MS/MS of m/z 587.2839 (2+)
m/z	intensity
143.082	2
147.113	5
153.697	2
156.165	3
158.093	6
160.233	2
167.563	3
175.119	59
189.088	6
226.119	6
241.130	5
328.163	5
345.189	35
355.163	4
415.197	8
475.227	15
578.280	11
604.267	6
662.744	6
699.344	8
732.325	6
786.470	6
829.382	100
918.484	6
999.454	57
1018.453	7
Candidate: STRPQEANDR
Confidence: very strong
Modified residues: none | Elemental formula: C45H76N18O19 | Bond coverage: 6 of 9 | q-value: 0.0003 | Precursor neutral mass: 1172.553 Da | Residues the ladder does not order: S1-T2, A7-D9
Assigned peaks: 158.09: y1-NH3, 175.12: y1, 189.09: b2, 226.12: int PQ, 328.16: b3-NH3, 345.19: b3, 355.16: int PQE, 415.20: y7++, 475.23: y4, 578.28: p-H2O++, 604.27: y5, 699.34: b6, 732.33: y6, 829.38: y7, 999.45: b9

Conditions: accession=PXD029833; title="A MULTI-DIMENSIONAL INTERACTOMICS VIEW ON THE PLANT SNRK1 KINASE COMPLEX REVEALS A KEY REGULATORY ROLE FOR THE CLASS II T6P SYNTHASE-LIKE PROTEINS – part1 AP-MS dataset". The sample under study is from Arabidopsis thaliana. Digestion enzyme: trypsin.